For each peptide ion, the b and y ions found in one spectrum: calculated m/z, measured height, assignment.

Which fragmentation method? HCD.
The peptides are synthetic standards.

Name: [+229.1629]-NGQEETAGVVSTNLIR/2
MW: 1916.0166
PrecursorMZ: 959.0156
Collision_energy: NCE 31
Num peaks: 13
175.119 100 y1
344.213 75 b1
401.235 25 b2
529.293 50 b3
658.336 50 b4
703.410 25 y6
787.378 50 b5
802.478 25 y7
888.426 25 b6
1016.485 25 b8
1029.605 25 y10
1115.553 25 b9
1130.653 25 y11

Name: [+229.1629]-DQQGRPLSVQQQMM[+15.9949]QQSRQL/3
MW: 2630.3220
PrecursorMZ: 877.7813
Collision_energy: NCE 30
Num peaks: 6
345.197 100 b1
407.722 100 b5++
669.870 100 b10++
733.899 100 b11++
797.929 100 b12++
863.449 100 b13++

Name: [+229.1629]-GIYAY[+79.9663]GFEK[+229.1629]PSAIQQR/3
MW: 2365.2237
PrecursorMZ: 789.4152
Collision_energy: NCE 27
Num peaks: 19
175.119 11 y1
287.192 5 b1
303.178 3 y2
400.276 16 b2
431.236 6 y3
563.339 6 b3
578.854 30 y8++
634.376 5 b4
643.375 6 y9++
745.420 2 y11++
784.402 100 b9++
799.442 30 y7
866.935 3 y12++
902.453 5 y13++
968.505 7 b13++
983.985 7 y14++
1032.534 3 b14++
1096.563 6 b15++
1210.538 5 b8

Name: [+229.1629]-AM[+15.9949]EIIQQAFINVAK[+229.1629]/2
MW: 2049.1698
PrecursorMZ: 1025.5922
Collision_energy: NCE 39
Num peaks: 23
301.207 52 b1
376.276 100 y1
447.313 87 y2
448.243 10 b2
546.381 31 y3
577.285 37 b3
660.424 57 y4
690.369 35 b4
773.508 25 y5
803.453 23 b5
920.577 21 y6
931.512 10 b6
991.614 19 y7
1059.571 7 b7
1119.672 11 y8
1130.608 7 b8
1247.731 11 y9
1277.676 3 b9
1360.815 8 y10
1390.760 1 b10
1473.899 1 y11
1504.803 1 b11
1602.942 1 y12

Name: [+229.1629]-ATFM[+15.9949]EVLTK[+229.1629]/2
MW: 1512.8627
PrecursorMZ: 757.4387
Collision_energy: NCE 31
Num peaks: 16
301.207 94 b1
376.276 89 y1
402.255 63 b2
477.323 97 y2
549.323 54 b3
590.407 100 y3
689.476 67 y4
696.359 17 b4
818.518 50 y5
825.401 42 b5
924.470 39 b6
965.554 16 y6
1037.554 35 b7
1112.622 22 y7
1138.602 25 b8
1213.670 34 y8

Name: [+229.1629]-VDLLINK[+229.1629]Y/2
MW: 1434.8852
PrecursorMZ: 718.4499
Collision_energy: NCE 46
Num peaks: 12
329.239 12 b1
444.266 100 b2
539.339 8 y2
557.350 44 b3
653.382 11 y3
670.434 28 b4
766.466 5 y4
783.518 5 b5
879.550 2 y5
897.561 3 b6
992.634 1 y6
1107.661 1 y7

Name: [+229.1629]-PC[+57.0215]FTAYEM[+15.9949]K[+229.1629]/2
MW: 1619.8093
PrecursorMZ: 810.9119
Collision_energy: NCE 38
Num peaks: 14
327.223 6 b1
376.276 100 y1
487.254 75 b2
523.311 13 y2
634.322 51 b3
652.354 8 y3
735.370 73 b4
806.407 78 b5
815.417 5 y4
886.454 3 y5
969.470 45 b6
987.502 3 y6
1098.513 46 b7
1245.548 2 b8

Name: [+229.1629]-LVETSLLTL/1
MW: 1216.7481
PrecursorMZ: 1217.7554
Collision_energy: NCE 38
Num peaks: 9
233.150 2 y2
343.254 100 b1
442.323 59 b2
571.365 74 b3
672.413 49 b4
759.445 79 b5
872.529 30 b6
985.613 12 b7
1086.661 2 b8

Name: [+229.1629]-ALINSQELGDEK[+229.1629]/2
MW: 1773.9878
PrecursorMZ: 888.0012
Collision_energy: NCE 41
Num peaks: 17
301.207 100 b1
376.276 24 y1
414.291 80 b2
505.318 35 y2
527.375 25 b3
620.345 5 y3
641.418 16 b4
677.367 13 y4
728.450 7 b5
790.451 8 y5
856.509 6 b6
919.493 4 y6
985.552 7 b7
1047.552 1 y7
1134.584 2 y8
1248.627 2 y9
1270.684 1 b10

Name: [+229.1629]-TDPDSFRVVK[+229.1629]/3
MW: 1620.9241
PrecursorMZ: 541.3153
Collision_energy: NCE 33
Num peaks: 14
331.218 4 b1
365.760 1 y4++
376.276 15 y1
439.295 2 y5++
446.245 99 b2
475.344 16 y2
482.811 100 y6++
524.767 6 b7++
574.413 12 y3
588.851 96 y8++
623.835 1 b9++
646.364 1 y9++
658.325 26 b4
745.357 4 b5

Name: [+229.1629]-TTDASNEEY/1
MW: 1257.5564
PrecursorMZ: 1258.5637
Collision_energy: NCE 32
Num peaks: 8
331.218 17 b1
432.266 10 b2
547.292 100 b3
618.330 36 b4
705.362 31 b5
819.405 31 b6
948.447 46 b7
1077.490 45 b8

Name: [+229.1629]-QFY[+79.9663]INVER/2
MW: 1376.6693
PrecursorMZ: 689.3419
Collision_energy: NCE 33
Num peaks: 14
175.119 100 y1
304.162 19 y2
358.229 43 b1
403.230 10 y3
505.297 16 b2
517.273 8 y4
630.357 6 y5
748.327 22 b3
861.411 18 b4
873.387 5 y6
975.454 29 b5
1020.455 25 y7
1074.522 19 b6
1203.565 29 b7

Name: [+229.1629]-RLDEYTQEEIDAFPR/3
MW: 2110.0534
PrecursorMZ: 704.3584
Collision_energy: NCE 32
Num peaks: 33
175.119 9 y1
193.639 3 b1++
272.172 16 y2
307.695 71 b3++
372.216 23 b4++
386.271 2 b1
419.240 10 y3
453.748 14 b5++
490.277 100 y4
504.272 18 b6++
568.301 34 b7++
605.304 38 y5
614.382 9 b3
632.822 45 b8++
697.344 62 b9++
718.388 31 y6
743.425 7 b4
753.885 12 b10++
811.399 88 b11++
846.918 19 b12++
847.431 42 y7
906.488 8 b5
920.452 7 b13++
968.978 2 b14++
976.473 29 y8
1007.536 6 b6
1104.532 12 y9
1135.594 4 b7
1205.580 7 y10
1264.637 3 b8
1368.643 4 y11
1393.680 4 b9
1497.686 8 y12

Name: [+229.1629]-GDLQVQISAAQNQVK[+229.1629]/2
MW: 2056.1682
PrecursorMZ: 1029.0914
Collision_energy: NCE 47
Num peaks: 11
287.192 9 b1
376.276 21 y1
402.219 100 b2
475.344 7 y2
515.303 25 b3
603.403 2 y3
643.361 45 b4
717.446 2 y4
742.430 11 b5
870.488 10 b6
983.572 1 b7